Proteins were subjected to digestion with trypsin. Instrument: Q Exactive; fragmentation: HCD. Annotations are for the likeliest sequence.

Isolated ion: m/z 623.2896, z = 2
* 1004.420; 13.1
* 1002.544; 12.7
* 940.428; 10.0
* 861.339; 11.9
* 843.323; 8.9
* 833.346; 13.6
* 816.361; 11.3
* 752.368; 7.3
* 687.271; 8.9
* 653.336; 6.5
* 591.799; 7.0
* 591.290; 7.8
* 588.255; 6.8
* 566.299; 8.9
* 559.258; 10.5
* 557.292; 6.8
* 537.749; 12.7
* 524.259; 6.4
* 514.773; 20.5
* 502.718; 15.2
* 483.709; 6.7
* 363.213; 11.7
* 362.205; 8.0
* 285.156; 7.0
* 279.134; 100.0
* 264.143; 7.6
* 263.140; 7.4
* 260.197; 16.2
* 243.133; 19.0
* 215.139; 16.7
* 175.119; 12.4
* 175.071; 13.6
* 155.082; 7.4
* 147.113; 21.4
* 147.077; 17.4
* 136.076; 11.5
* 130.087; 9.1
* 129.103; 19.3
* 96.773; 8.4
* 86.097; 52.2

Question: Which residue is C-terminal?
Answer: R (arginine).

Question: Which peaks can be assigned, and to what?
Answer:
- y1, 175.119
- y4, 588.255
- y6, 816.361
- y8, 1004.420
- y8(2+), 502.718
- b6, 559.258
- y4-CH4SO, 524.259
- y6-CH4SO, 752.368
- y8-CH4SO, 940.428
- prec-CH4SO(2+), 591.290
- imm(L/I), 86.097

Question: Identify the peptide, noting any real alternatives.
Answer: AGLGMEVM[Oxidation]HER - confident

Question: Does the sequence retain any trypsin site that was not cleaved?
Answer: Missed cleavages: none.

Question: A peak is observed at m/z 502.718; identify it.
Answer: m/z 502.718 is identified as y8(2+), representing the last 8 residues (GMEVMHER), charge 2+.

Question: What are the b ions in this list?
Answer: b6.